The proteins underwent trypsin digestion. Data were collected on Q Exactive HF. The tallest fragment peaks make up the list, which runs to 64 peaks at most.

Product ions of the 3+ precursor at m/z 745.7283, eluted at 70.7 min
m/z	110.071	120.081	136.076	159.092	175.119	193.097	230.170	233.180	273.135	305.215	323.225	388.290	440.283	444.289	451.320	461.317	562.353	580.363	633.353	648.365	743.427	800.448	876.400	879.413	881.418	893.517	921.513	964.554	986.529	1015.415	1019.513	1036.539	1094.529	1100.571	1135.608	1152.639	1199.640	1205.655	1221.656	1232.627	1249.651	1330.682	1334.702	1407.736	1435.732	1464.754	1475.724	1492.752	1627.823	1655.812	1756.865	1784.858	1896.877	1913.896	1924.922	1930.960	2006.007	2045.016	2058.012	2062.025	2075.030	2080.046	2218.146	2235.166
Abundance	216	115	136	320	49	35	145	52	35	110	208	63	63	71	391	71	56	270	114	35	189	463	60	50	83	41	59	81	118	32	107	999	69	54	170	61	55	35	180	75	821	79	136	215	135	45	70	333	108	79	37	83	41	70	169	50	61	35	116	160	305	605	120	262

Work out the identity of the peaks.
{"120.081": "immonium F", "136.076": "immonium Y", "159.092": "immonium W", "305.215": "whole tag", "451.320": "y1", "461.317": "b1", "562.353": "y2-H2O", "580.363": "y2", "743.427": "y3", "800.448": "y4", "893.517": "a5", "921.513": "b5", "986.529": "y5", "1019.513": "b6-NH3", "1036.539": "b6", "1100.571": "y6", "1135.608": "b7", "1199.640": "y7", "1221.656": "a8", "1232.627": "b8-NH3", "1249.651": "b8", "1407.736": "a9", "1435.732": "b9", "1464.754": "a10", "1475.724": "b10-NH3", "1492.752": "b10", "1627.823": "a11", "1655.812": "b11", "1756.865": "y12-H2O", "1784.858": "b12", "2235.166": "parent"}

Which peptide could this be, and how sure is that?
1) [TMTpro]-RPFSEDVNWGYEK[TMTpro]: 99%

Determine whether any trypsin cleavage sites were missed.
Zero.

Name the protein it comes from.
Secretogranin-1 (Chgb, O35314), residues 571 to 583.